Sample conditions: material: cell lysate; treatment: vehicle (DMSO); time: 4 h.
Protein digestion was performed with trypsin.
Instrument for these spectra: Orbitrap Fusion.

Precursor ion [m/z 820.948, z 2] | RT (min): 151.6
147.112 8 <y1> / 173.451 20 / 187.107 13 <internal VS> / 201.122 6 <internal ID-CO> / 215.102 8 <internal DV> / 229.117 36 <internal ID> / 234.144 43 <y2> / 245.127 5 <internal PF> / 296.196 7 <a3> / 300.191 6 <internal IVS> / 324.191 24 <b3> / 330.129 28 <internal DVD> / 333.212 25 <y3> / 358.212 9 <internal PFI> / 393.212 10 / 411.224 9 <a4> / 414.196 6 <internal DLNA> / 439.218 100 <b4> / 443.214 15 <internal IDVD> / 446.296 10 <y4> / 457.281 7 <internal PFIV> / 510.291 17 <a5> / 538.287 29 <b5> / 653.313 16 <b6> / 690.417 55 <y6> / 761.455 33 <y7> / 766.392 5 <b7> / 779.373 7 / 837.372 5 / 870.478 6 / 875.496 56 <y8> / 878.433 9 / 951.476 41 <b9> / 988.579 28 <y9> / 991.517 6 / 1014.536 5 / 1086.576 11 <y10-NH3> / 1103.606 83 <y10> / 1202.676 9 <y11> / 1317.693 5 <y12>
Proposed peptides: {"[-17.0265]-QVIDVDLNAPFIVSK": 0.99}
Mods: cyclisation to pyroglutamate on the N-terminus; Elemental formula: C76H121N17O23; Calculated monoisotopic mass: 1639.8821 Da; Bond coverage: 11 of 14; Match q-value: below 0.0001; Precursor neutral mass: 1639.881 Da